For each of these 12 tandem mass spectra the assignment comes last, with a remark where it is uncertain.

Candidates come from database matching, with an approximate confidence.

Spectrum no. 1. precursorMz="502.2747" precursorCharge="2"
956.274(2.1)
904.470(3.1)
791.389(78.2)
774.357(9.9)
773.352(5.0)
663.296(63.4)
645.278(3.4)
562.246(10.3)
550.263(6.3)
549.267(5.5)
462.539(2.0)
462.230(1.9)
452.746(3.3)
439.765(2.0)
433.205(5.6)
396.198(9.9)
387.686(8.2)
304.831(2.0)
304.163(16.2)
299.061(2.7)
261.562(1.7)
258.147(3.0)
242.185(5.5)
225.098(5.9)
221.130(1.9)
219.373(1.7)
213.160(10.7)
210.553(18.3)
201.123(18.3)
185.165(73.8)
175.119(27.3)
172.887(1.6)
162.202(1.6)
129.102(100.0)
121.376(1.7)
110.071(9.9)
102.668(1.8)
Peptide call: VIKTEEER (high)
Intensity explained: 63% | Protein: Alanine--tRNA ligase (alaS, O34526) | Location: 353-360
Peak annotations: 791.389: y6 | 185.165: a2 | 663.296: y5 | 175.119: y1 | 304.163: y2 | 213.160: b2 | 562.246: y4 | 396.198: y6^2 | 774.357: y6-NH3 | 387.686: y6-NH3^2 | 433.205: y3 | 242.185: int(IK) | 645.278: y5-H2O | 452.746: y7^2 | 904.470: y7

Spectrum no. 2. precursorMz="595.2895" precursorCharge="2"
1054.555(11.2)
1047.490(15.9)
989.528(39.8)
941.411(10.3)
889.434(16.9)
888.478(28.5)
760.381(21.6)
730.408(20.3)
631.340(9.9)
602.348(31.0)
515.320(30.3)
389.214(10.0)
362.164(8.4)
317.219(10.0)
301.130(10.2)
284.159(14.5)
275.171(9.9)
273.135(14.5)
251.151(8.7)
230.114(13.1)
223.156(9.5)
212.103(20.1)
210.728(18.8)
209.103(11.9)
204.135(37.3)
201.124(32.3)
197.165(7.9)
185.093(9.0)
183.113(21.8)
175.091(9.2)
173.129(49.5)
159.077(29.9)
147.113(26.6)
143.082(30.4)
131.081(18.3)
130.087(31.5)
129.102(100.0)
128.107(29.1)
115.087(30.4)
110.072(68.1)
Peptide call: AASAEEELNAGK (high)
Intensity explained: 40% | Protein: Ribosomal RNA small subunit methyltransferase G (rsmG, P25813) | Location: 174-185
Peak annotations: 129.102: y1-H2O | 204.135: y2 | 130.087: y1-NH3 | 143.082: b2 | 115.087: a2 | 147.113: y1 | 760.381: y7 | 212.103: b3-H2O | 889.434: y8 | 1047.490: y10 | 230.114: b3 | 389.214: y4 | 275.171: y3 | 631.340: y6

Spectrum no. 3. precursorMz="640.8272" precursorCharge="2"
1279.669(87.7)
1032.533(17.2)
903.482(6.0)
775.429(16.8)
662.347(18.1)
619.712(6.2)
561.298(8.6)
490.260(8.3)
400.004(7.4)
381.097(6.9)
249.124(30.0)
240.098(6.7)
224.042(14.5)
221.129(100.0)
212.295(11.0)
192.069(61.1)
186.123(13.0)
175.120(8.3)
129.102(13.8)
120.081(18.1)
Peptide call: TFEQLTASQQK (high)
Intensity explained: 52% | Protein: Tyrosine--tRNA ligase 2 (tyrS2, P25151) | Location: 4-14
Peak annotations: 221.129: a2 | 249.124: b2 | 662.347: y6 | 120.081: Imm-F | 1032.533: y9 | 775.429: y7 | 129.102: y1-H2O | 561.298: y5 | 490.260: y4 | 903.482: y8

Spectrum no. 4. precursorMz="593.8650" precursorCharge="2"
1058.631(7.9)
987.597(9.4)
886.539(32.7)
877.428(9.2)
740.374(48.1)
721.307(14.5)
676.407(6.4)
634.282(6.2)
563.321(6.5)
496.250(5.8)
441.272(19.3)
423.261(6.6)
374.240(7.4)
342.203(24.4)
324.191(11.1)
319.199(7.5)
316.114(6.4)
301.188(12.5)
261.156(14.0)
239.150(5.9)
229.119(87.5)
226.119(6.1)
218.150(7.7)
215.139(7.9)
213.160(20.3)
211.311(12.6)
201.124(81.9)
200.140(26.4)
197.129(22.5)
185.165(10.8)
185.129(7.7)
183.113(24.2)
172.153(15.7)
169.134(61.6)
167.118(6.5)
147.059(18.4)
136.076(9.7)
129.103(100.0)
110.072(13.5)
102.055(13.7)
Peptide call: KATPIIMLTAK (high)
Intensity explained: 40% | Protein: Transcriptional regulatory protein ResD (resD, P35163) | Location: 76-86
Peak annotations: 129.103: y1-H2O | 201.124: y2-NH3 | 886.539: y8 | 200.140: b2 | 183.113: b2-NH3 | 301.188: b3 | 987.597: y9 | 1058.631: y10 | 218.150: y2 | 319.199: y3 | 563.321: y5 | 676.407: y6

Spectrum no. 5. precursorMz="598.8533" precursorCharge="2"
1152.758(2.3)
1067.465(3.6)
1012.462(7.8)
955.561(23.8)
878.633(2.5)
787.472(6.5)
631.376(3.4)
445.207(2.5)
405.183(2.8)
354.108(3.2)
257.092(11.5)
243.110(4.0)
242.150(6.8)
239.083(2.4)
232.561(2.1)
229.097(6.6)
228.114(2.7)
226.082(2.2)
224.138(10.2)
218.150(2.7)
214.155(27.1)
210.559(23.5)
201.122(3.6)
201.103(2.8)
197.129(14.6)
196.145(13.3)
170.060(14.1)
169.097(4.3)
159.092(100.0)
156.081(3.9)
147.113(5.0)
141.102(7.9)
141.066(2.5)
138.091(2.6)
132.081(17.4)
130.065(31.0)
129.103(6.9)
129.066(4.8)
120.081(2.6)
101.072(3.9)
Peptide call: QLPAGVQTAIAK (fairly high)
Intensity explained: 25% | Protein: Uncharacterized protein YceG (yceG, O34809) | Location: 394-405
Peak annotations: 214.155: a2 | 955.561: y10 | 224.138: b2-H2O | 129.103: y1-H2O | 242.150: b2 | 787.472: y8 | 147.113: y1 | 101.072: a1 | 201.122: y2-NH3 | 631.376: y6 | 218.150: y2

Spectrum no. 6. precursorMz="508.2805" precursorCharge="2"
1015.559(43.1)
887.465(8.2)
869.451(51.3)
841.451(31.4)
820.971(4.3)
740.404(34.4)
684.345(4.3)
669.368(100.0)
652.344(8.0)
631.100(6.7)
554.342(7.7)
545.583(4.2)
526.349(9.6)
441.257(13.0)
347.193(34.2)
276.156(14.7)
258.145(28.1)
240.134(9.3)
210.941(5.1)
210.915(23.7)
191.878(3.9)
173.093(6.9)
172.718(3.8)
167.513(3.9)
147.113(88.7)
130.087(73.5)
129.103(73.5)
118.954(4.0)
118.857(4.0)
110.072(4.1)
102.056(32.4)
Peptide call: RLGNLDAEK (high)
Intensity explained: 87% | Protein: Fumarate hydratase class II (fumC, P07343) | Location: 60-68
Peak annotations: 669.368: b6 | 147.113: y1 | 130.087: y1-NH3 | 129.103: y1-H2O | 869.451: b8 | 1015.559: precursor | 740.404: b7 | 347.193: y3 | 102.056: Imm-E | 841.451: y8-H2O | 258.145: y2-H2O | 276.156: y2 | 441.257: b4 | 526.349: a5 | 652.344: b6-NH3 | 554.342: b5

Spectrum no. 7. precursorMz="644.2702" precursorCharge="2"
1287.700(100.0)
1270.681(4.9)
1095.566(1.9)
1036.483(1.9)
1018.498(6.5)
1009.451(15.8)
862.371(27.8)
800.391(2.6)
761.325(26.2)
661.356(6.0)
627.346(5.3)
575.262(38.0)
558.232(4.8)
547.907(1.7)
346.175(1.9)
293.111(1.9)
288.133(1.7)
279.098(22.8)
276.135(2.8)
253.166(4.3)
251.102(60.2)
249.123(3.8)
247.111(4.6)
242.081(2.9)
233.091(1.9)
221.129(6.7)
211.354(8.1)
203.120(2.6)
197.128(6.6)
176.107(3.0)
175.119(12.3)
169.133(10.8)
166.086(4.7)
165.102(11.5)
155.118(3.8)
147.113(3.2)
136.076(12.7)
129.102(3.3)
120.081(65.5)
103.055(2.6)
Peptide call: DYFTGEPC[+71.0371]ER (fairly high)
Protein: tRNA uridine(34) hydroxylase (trhO, O31457) | Location: 247-256
Peak annotations: 120.081: Imm-F | 251.102: a2 | 575.262: y4 | 862.371: y7 | 761.325: y6 | 279.098: b2 | 1009.451: y8 | 136.076: Imm-Y | 175.119: y1 | 221.129: int(FT-CO) | 558.232: y4-NH3 | 249.123: int(FT)

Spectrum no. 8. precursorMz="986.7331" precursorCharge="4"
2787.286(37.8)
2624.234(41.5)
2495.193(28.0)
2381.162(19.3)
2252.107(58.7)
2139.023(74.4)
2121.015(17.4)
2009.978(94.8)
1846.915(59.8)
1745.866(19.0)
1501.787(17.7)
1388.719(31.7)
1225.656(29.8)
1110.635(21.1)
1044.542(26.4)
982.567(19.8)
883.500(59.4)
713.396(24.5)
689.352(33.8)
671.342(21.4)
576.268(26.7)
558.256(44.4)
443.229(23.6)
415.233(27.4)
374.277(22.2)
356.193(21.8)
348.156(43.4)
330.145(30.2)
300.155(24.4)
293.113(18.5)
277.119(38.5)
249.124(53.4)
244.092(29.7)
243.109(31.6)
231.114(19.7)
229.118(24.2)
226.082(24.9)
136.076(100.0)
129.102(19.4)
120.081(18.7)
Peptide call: EFAIDLLNQLYENELEYTEDLYDQVGLSHDVKK (high)
Intensity explained: 97% | Protein: Ribonucleoside-diphosphate reductase subunit beta (nrdF, P50621) | Location: 226-258
Peak annotations: 136.076: Imm-Y | 2009.978: y17 | 2139.023: y18 | 1846.915: y16 | 883.500: y8 | 2252.107: y19 | 249.124: a2 | 558.256: b5-H2O | 348.156: b3 | 2624.234: y22 | 277.119: b2 | 2787.286: y23 | 689.352: b6 | 1388.719: y12 | 243.109: int(NQ) | 330.145: b3-H2O | 1225.656: y11 | 244.092: int(EN) | 2495.193: y21 | 576.268: b5 | 1044.542: b9 | 226.082: int(EN-H2O) | 713.396: y6 | 300.155: int(AID) | 229.118: int(ID) | 443.229: b4-H2O | 374.277: y3 | 356.193: int(LNQ) | 671.342: b6-H2O | 1110.635: y10 | 982.567: y9 | 129.102: y1-H2O | 2381.162: y20 | 1745.866: y15 | 120.081: Imm-F | 293.113: int(YE) | 1501.787: y13 | 2121.015: y18-H2O

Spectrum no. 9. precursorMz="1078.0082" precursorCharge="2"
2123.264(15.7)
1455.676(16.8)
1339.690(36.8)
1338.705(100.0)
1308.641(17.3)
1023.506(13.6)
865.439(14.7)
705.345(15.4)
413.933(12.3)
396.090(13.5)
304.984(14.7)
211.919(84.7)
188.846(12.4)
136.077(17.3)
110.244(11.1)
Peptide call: QASNWLM[+15.9949]GEVSAYLNAEQK (low)
Peak annotations: 1308.641: y12 | 136.077: Imm-Y | 1455.676: y13 | 865.439: y7 | 1023.506: y9

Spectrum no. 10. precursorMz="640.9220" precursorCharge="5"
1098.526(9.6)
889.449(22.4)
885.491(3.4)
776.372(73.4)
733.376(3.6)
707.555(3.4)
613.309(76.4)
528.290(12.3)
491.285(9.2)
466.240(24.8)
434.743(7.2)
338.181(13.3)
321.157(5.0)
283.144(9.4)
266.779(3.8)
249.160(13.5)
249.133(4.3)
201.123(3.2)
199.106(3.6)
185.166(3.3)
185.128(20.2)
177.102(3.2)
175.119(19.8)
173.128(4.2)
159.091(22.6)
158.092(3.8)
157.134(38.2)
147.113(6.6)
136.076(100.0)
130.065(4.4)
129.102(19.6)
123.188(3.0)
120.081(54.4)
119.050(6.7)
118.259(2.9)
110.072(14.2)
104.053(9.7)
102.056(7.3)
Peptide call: AKRPGMNLLSSMQMIAHGSDSVLYFQYR (fairly high)
Intensity explained: 79% | Protein: Beta-galactosidase GanA (ganA, O07012) | Location: 322-349
Peak annotations: 136.076: Imm-Y | 613.309: y4 | 776.372: y5 | 120.081: Imm-F | 157.134: int(IA-CO) | 466.240: y3 | 889.449: y6 | 185.128: int(IA) | 175.119: y1 | 110.072: Imm-H | 338.181: y2 | 104.053: Imm-M | 1098.526: b21-NH3^2 | 491.285: b9^2 | 434.743: b8^2 | 321.157: y2-NH3 | 173.128: int(LS-CO) | 158.092: y1-NH3 | 201.123: int(LS)

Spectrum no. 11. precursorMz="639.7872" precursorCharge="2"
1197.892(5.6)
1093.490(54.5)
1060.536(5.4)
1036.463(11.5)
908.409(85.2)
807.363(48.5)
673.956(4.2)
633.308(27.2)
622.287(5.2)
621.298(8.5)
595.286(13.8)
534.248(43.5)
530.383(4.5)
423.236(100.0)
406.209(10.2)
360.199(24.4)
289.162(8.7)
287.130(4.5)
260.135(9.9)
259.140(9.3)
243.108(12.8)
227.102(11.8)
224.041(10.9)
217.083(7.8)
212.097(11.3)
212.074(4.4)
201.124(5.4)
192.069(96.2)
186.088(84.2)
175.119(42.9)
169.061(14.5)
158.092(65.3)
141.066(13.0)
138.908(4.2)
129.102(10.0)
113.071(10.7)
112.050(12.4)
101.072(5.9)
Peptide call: NAGQTC[+71.0371]VC[+71.0371]ANR (fairly high)
Protein: Succinate-semialdehyde dehydrogenase [NADP(+)] (gabD, P94428) | Location: 261-271
Peak annotations: 908.409: y7 | 186.088: b2 | 158.092: a2 | 1093.490: y9 | 807.363: y6 | 534.248: y4 | 175.119: y1 | 633.308: y5 | 360.199: y3 | 169.061: b2-NH3 | 243.108: b3 | 1036.463: y8 | 289.162: y2 | 101.072: Imm-Q

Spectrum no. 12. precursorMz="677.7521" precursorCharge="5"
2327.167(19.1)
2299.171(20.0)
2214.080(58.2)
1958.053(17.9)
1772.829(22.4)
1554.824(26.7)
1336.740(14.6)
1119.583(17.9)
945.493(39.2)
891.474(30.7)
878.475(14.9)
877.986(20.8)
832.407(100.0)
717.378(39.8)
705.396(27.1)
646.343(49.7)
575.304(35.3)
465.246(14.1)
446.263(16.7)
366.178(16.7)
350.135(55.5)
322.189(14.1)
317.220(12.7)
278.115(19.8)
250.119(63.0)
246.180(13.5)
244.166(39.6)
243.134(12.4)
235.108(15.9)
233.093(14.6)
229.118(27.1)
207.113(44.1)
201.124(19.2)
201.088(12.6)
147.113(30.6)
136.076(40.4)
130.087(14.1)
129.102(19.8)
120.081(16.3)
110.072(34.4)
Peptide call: LDHVVQVHEEQTQNDKLEALIIDAAEEAVK (high)
Intensity explained: 56% | Protein: Endoribonuclease YloC (yloC, O34441) | Location: 113-142
Peak annotations: 832.407: y8 | 2214.080: b19 | 646.343: y6 | 717.378: y7 | 945.493: y9 | 575.304: y5 | 110.072: Imm-H | 147.113: y1 | 229.118: b2 | 1772.829: b15 | 2299.171: a20 | 129.102: y1-H2O | 201.124: a2 | 2327.167: b20 | 446.263: y4 | 366.178: b3 | 465.246: b4 | 130.087: y1-NH3 | 246.180: y2 | 317.220: y3 | 201.088: int(EA) | 243.134: int(LE)

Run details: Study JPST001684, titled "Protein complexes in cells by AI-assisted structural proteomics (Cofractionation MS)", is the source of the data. Sample species: Bacillus subtilis subsp. subtilis str. 168. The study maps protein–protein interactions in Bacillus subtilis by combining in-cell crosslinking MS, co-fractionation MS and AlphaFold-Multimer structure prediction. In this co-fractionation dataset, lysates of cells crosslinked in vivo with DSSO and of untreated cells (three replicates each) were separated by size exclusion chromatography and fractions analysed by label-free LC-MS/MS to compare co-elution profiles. The enzyme used for digestion was trypsin. Data were collected on Q Exactive.